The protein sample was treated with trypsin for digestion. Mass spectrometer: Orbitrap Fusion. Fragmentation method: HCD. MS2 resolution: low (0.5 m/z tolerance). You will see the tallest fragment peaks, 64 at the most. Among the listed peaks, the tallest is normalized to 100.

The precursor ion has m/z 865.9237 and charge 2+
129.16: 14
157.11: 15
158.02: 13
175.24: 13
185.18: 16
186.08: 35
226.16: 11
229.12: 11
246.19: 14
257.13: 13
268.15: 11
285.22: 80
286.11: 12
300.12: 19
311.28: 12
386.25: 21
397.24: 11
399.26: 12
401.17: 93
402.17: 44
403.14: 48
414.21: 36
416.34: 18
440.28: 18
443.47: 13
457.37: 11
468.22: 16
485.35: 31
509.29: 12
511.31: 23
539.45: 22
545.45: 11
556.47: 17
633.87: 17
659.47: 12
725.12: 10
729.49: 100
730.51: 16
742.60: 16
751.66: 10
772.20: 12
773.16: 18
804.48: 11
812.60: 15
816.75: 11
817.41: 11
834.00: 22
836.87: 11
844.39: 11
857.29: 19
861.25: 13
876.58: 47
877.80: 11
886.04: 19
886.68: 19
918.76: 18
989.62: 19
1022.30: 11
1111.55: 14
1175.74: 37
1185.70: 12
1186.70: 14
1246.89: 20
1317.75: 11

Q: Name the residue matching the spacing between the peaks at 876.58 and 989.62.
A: The observed gap, 113.04, agrees with the residue mass of leucine or isoleucine (L/I), 113.08.

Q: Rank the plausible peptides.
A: NAVEAAGEIM[+15.9949]PSEGLAR
Estimated confidence: secure

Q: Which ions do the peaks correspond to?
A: {"175.24": "y1", "246.19": "y2", "416.34": "y4", "545.45": "y5", "729.49": "y7", "876.58": "y8", "989.62": "y9", "1175.74": "y11", "1246.89": "y12", "1317.75": "y13", "659.47": "y13^2", "186.08": "b2", "285.22": "b3", "414.21": "b4", "485.35": "b5", "556.47": "b6", "742.60": "b8", "1186.70": "b12", "157.11": "y1-H2O", "399.26": "y4-NH3", "268.15": "b3-NH3", "397.24": "b4-NH3", "468.22": "b5-NH3", "539.45": "b6-NH3", "257.13": "a3", "386.25": "a4", "457.37": "a5", "857.29": "precursor-H2O^2", "730.51": "y7+i"}

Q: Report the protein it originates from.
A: Ribonuclease T2 (KEC54_04595, A0AAX3WK43), residues 99 to 115; it is shared, with other genes numbering 1.